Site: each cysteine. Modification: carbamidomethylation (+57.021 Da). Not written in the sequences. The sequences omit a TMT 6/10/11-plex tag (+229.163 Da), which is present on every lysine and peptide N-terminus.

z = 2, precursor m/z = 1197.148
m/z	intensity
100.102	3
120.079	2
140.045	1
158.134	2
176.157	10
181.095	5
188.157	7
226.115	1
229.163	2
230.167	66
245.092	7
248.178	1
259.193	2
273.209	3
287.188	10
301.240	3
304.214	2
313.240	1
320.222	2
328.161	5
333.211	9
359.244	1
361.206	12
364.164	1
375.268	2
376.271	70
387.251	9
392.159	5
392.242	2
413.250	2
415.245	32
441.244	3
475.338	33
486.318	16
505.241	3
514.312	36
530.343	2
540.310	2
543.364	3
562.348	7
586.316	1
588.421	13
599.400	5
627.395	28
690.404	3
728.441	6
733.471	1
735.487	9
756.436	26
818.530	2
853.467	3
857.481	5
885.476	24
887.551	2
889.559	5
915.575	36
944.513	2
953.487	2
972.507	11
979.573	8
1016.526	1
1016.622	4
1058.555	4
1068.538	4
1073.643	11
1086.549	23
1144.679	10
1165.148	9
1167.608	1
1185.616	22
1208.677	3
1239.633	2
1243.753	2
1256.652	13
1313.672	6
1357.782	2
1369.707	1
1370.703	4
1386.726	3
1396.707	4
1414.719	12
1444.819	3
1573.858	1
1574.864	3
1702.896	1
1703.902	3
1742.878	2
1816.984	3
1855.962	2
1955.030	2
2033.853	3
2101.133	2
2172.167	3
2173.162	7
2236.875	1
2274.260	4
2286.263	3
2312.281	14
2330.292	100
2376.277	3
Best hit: GQVLEESNVAGTPM(+15.99)FIVK
Est. probability: 90%
Chemical formula: C101[13C]8H179N23[15N]2O32S
Bond coverage: 16 of 17
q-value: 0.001
Neutral mass: 2392.281 Da
Stretches of unproven order: P13-M14
Peak annotations:
  376.27 y1+
  230.17 whole tag
  514.31 b3+
  915.58 y6-CH4SO+
  475.34 y2+
  415.25 b2+
  627.40 b4+
  756.44 b5+
  885.48 b6+
  1086.55 b8+
  1185.62 b9+
  486.32 a3+
  588.42 y3+
  1256.65 b10+
  1414.72 b12+
  1073.64 y8-CH4SO+
  972.51 b7+
  287.19 b1+
  1144.68 y9-CH4SO+
  387.25 a2+
  735.49 y4+
  1165.15 prec-CH4SO++
  979.57 y6+
  245.09 int. PM(+15.99)
  728.44 a5+
  1313.67 b11+
  857.48 a6+
  599.40 a4+
  392.16 int. PM(+15.99)F
  1068.54 b8-H2O+
  1058.56 a8+
  1016.62 y7-CH4SO+
  1396.71 b12-H2O+
  1386.73 a12+
  505.24 int. PM(+15.99)FI
  1444.82 y12-CH4SO+
  1208.68 y9+
  259.19 a1+
  944.51 a7+
  1243.75 y10-CH4SO+
  120.08 Imm-F
  1357.78 y11-CH4SO+
  1239.63 b10-NH3+
  1573.86 y13-CH4SO+
  1167.61 b9-H2O+
  1702.90 y14-CH4SO+
  359.24 y1-NH3+

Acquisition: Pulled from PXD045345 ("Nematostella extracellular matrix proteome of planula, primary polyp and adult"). Sample source (organism): Nematostella vectensis. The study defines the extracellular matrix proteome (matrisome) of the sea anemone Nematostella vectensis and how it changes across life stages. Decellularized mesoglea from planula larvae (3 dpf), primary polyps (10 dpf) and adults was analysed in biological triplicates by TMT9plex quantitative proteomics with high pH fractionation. Sample details: material: decellularized mesoglea (extracellular matrix). The sample was digested using trypsin. Note that the instrument was Q Exactive.